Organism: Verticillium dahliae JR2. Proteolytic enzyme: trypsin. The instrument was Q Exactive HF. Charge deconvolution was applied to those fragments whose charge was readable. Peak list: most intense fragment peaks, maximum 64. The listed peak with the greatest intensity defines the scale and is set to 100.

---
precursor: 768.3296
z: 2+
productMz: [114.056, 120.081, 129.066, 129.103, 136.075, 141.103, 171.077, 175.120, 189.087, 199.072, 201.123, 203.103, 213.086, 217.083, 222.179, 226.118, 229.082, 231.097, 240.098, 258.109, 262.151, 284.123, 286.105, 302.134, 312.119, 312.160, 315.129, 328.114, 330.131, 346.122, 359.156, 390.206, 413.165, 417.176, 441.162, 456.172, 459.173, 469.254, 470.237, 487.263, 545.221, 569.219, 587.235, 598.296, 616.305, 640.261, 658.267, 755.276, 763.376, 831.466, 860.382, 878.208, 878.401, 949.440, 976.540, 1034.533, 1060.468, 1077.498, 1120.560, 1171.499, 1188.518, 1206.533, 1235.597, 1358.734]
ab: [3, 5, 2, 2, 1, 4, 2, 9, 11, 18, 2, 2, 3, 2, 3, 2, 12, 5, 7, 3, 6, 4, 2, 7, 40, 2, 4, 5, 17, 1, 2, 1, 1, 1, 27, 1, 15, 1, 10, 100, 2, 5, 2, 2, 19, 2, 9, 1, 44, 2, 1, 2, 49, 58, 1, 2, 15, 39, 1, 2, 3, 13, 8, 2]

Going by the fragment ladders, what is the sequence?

The 2+ precursor ion, m/z 768.3296, has neutral mass 1534.645 Da.

Start at 19.018 (water plus a proton) and follow the y series from the C-terminus:
y1 175.120: +156.102 = R
y2 262.151: +87.031 = S
y3 390.206: +128.055 = Q
y4 487.263: +97.057 = P
y5 616.305: +129.042 = E
y6 763.376: +147.071 = F
y7 878.401: +115.025 = D
y8 949.440: +71.039 = A
y9 1077.498: +128.058 = Q
y10 1206.533: +129.035 = E
Mass difference, last y ion to MH+: 329.12 = residues left unassigned

b ladder, starting at 1.007 for a proton, read from the N-terminus:
b1 114.056: +113.049 = A with the terminal +42.01
b2 229.082: +115.026 = D
b3 330.131: +101.049 = T
b4 459.173: +129.042 = E
b5 587.235: +128.062 = Q
b6 658.267: +71.032 = A

The peptide that matches is (+42.01)-ADTEQADFEPQSR, with a calculated mass of 1534.654 Da.

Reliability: strong
Matched peaks: 114.06 -> b1; 120.08 -> F immonium; 175.12 -> y1; 189.09 -> int. DT-28; 199.07 -> int. DT-18; 203.10 -> int. TE-28; 213.09 -> int. TE-18; 217.08 -> int. DT; 226.12 -> int. PQ; 229.08 -> b2; 231.10 -> int. TE; 240.10 -> int. EQ-18; 258.11 -> int. EQ; 262.15 -> y2; 302.13 -> a3; 312.12 -> b3-18; 315.13 -> int. QAD; 330.13 -> b3; 359.16 -> int. TEQ; 390.21 -> y3; 441.16 -> b4-18; 459.17 -> b4; 469.25 -> y4-18; 470.24 -> y4-17; 487.26 -> y4; 569.22 -> b5-18; 587.24 -> b5; 598.30 -> y5-18; 616.31 -> y5; 640.26 -> b6-18; 658.27 -> b6; 755.28 -> b7-18; 763.38 -> y6; 860.38 -> y7-18; 878.40 -> y7; 949.44 -> y8; 1060.47 -> y9-17; 1077.50 -> y9; 1188.52 -> y10-18; 1206.53 -> y10